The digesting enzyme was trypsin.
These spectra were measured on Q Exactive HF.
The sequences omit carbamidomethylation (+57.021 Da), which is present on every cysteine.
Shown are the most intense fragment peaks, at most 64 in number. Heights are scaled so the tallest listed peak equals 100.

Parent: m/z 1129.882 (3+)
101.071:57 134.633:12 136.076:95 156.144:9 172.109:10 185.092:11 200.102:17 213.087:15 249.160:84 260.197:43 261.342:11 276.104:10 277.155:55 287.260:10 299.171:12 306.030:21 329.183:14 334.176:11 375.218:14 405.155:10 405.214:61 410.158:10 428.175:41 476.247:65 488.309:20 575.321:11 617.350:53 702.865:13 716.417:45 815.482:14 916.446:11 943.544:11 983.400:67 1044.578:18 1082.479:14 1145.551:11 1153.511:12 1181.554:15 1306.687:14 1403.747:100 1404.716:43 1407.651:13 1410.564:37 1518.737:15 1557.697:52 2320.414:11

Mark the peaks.
101.071 imm(Q)
136.076 imm(Y)
172.109 internal-QA-28
185.092 internal-PS
200.102 internal-QA
213.087 internal-DP
249.160 a_2
260.197 y_2
277.155 b_2
299.171 internal-QAV
329.183 internal-TQV
375.218 y_3
405.214 b_3
428.175 internal-DPSQ
476.247 b_4
488.309 y_4
575.321 b_5
617.350 y_5
716.417 y_6
815.482 y_7
943.544 y_8
1044.578 y_9
1181.554 b_10
1306.687 y_11
1403.747 y_12
1557.697 b_13

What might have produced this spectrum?
1. YLQAVGMFRDFNDPSQDPDFTQVVELDLK	0.99

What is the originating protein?
Cytoplasmic aconitate hydratase (ACO1, P21399), residues 336 to 364.

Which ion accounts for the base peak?
m/z 1403.747 = y_12; the last 12 residues (PDFTQVVELDLK), charge 1+.